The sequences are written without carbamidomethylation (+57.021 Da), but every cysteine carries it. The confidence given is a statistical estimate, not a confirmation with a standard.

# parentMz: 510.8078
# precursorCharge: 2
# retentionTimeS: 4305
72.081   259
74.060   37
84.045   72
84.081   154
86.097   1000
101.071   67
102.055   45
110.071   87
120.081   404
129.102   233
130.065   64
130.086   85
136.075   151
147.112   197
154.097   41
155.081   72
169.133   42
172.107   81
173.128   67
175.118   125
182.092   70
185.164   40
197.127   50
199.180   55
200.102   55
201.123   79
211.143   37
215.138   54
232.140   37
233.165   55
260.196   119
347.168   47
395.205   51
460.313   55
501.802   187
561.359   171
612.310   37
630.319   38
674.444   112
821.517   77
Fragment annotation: 147.112 y1 +K, 260.196 y2 +L, 460.313 y4 +SI, 561.359 y5 +T, 674.444 y6 +L, 821.517 y7 +F, 200.102 b2 +QA, 347.168 b3 +F, 129.102 y1-H2O, 130.086 y1-NH3, 182.092 b2-H2O, 630.319 b6-H2O, 101.071 a1, 172.107 a2, 501.802 precursor-H2O^2, 173.128 int SI-CO, 197.127 int LT-H2O, 201.123 int SI, 215.138 int LT, 74.060 immonium T, 84.045 immonium Q-NH3, 84.081 immonium K-NH3, 86.097 immonium L/I, 120.081 immonium F
Hits: {"QAFLTSILK": 0.99}
PTMs: none
Formula: C48H81N11O13
Precursor mass error: -0.5 ppm
Bonds covered: 6 of 8
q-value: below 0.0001
Source protein: BRCA1-associated ATM activator 1 (A0A7M7M7U6)

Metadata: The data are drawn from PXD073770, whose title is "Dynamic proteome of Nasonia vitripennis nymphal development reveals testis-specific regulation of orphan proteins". The material is from Nasonia vitripennis. Digestion was done with trypsin. The data come from Q Exactive HF.